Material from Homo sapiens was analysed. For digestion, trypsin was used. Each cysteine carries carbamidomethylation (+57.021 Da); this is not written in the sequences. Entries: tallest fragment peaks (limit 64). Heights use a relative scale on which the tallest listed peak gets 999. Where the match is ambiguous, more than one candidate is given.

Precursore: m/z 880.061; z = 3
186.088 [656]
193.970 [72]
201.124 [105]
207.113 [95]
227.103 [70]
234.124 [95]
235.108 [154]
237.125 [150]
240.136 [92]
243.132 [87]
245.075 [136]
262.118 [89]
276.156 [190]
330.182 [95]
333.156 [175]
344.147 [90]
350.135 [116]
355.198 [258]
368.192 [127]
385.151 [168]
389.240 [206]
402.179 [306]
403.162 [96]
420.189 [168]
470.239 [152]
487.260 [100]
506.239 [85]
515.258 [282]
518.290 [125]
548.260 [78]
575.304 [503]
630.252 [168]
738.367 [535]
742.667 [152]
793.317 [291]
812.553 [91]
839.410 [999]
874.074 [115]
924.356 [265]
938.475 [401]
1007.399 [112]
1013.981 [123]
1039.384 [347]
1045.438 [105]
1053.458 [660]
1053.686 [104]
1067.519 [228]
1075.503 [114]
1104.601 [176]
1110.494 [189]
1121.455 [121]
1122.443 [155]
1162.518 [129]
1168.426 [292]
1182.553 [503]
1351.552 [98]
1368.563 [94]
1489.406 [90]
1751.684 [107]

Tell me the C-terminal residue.
Lysine, symbol K.

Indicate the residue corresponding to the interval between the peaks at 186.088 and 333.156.
Gap of 147.068 observed, consistent with residue mass 147.068 for phenylalanine (F).

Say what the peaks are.
- 186.088: b2
- 201.124: internal-SL
- 207.113: internal-FS-CO
- 227.103: internal-PE
- 234.124: internal-NF-CO
- 235.108: internal-FS
- 243.132: internal-EL
- 245.075: internal-DE
- 262.118: internal-NF
- 276.156: y2
- 333.156: b3
- 344.147: internal-DEV
- 350.135: internal-YGE
- 355.198: internal-PEK
- 389.240: y3
- 402.179: b4-H2O
- 403.162: b4-NH3
- 420.189: b4
- 515.258: b5-H2O
- 518.290: y4
- 575.304: y5
- 630.252: internal-PEKCD
- 738.367: y6
- 793.317: internal-PEKCDY
- 839.410: y7
- 938.475: y8
- 1053.458: y17++
- 1067.519: y9
- 1162.518: b10
- 1182.553: y10

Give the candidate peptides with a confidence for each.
{"ANFSLPEKCDYMDEVTYGELEK": "near certain"}

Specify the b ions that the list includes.
b2, b3, b4 and b10.

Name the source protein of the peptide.
Heterogeneous nuclear ribonucleoprotein U-like protein 2 (HNRNPUL2, Q1KMD3), residues 594 to 615.